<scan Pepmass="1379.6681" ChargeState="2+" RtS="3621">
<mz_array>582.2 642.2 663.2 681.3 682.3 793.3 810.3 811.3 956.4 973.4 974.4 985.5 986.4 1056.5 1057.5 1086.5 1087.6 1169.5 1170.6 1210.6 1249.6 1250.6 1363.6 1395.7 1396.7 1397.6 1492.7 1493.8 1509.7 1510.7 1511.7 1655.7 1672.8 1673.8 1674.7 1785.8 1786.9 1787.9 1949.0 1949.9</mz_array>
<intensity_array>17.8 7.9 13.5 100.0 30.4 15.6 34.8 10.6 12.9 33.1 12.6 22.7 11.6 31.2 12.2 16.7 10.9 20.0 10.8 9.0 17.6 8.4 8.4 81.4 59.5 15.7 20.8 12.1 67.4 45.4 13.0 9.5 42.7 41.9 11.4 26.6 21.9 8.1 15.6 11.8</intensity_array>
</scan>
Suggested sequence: (-17.03)-QVEAGNVEYLYNPELATNQHINMK 99%
PTMs: cyclisation to pyroglutamate on the N-terminus | Calculated monoisotopic mass: 2757.3068 Da | Precursor mass error: +5.4 ppm | Backbone bonds with an ion: 12 of 23 | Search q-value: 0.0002 | Precursor neutral mass: 2757.322 Da
Fragment assignments: {"681.3": "b7", "1395.7": "y12", "1509.7": "y13", "1396.7": "y12 isotope", "1510.7": "y13 isotope", "1672.8": "y14", "1673.8": "y14 isotope", "810.3": "b8", "973.4": "b9", "1056.5": "y9", "682.3": "b7 isotope", "1785.8": "y15", "985.5": "y8", "1786.9": "y15 isotope", "1492.7": "y13-NH3", "1169.5": "y10", "582.2": "b6", "1249.6": "b11", "1086.5": "b10", "1949.0": "y16", "793.3": "b8-NH3", "663.2": "b7-H2O", "956.4": "b9-NH3", "974.4": "b9 isotope", "1057.5": "y9 isotope", "1493.8": "y13-NH3 isotope", "1949.9": "y16 isotope", "986.4": "y8 isotope", "1087.6": "b10 isotope", "1170.6": "y10 isotope", "811.3": "b8 isotope", "1655.7": "y14-NH3", "1210.6": "y21 2+", "1363.6": "b12", "1250.6": "b11 isotope", "642.2": "y5"}

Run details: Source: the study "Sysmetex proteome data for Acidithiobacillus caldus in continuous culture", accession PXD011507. This sample is of Acidithiobacillus caldus origin. Sample details: strain: DSM 8584; genome: GCF_000175575.2; setting: axenic continuous culture, 38 °C; medium: Mackintosh basal salt medium with 5 mM potassium tetrathionate, pH 2.0. The proteins underwent trypsin digestion. Which instrument and fragmentation? LTQ Orbitrap Elite and CID. Fragment m/z values are accurate only to about 0.5.